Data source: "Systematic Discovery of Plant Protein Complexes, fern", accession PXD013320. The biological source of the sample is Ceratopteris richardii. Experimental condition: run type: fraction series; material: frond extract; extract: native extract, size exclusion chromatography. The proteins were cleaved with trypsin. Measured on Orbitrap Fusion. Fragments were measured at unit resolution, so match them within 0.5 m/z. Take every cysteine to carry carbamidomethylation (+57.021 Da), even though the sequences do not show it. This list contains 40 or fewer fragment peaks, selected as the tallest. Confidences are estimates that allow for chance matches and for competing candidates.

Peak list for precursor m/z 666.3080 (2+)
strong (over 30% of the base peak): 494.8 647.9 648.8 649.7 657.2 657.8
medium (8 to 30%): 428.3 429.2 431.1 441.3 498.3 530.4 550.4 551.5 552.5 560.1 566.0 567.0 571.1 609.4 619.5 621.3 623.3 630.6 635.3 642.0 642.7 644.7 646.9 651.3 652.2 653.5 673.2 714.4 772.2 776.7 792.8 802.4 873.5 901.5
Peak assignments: 431.1 y3 or a4; 560.1 y4; 657.2 prec-18^2+; 673.2 y5; 772.2 b7; 802.4 y6; 873.5 y7; 901.5 b8
ID: AEEEAELEQQR
Probability: 99%
Other candidates: none
Modified residues: none
Chemical formula: C53H86N16O24
Monoisotopic mass: 1330.6001 Da
Precursor mass error: +1.0 ppm
Bonds covered: 5 of 10
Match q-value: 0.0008
Protein's organism: Ceratopteris richardii
Observed mass: 1330.601 Da